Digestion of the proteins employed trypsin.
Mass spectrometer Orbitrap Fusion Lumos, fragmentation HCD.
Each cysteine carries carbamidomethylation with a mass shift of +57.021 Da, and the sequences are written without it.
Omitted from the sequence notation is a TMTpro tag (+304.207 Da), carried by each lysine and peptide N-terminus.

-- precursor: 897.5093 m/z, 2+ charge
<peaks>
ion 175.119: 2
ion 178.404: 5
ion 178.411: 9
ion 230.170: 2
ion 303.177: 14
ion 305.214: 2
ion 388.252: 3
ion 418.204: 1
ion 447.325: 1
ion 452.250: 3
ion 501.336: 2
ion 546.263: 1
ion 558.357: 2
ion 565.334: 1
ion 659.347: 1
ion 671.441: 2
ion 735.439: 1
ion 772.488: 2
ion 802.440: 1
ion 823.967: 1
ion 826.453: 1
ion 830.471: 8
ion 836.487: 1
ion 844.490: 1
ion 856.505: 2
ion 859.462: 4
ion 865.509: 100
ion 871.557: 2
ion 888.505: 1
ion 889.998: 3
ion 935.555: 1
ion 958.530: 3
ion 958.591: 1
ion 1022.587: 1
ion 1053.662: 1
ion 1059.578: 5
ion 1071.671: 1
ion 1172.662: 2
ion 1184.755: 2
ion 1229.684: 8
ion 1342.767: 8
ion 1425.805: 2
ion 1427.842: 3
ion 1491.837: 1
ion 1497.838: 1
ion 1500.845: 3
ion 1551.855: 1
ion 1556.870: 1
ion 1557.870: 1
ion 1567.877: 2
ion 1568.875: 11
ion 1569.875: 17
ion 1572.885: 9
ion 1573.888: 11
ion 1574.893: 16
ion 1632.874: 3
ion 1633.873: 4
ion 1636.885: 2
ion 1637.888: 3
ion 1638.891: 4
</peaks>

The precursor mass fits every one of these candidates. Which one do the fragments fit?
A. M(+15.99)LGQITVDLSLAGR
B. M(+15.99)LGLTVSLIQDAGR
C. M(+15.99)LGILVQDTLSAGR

Option B. Matched ions (b and y): 9 for A, 18 for B and 10 for C.

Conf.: 0.99
Ions assigned:
* 175.12 = y1
* 303.18 = y3
* 305.21 = whole tag
* 418.20 = y4
* 452.25 = b1
* 501.34 = b2-CH4SO
* 546.26 = y5
* 558.36 = b3-CH4SO
* 565.33 = b2
* 659.35 = y6
* 671.44 = b4-CH4SO
* 735.44 = b4
* 772.49 = b5-CH4SO
* 836.49 = b5
* 859.46 = y8
* 865.51 = precursor-CH4SO 2+
* 871.56 = b6-CH4SO
* 888.51 = precursor-H2O 2+
* 935.56 = b6
* 958.53 = y9
* 958.59 = b7-CH4SO
* 1022.59 = b7
* 1059.58 = y10
* 1071.67 = b8-CH4SO
* 1172.66 = y11
* 1184.76 = b9-CH4SO
* 1229.68 = y12
* 1342.77 = y13
* 1427.84 = b11-CH4SO
* 1491.84 = b11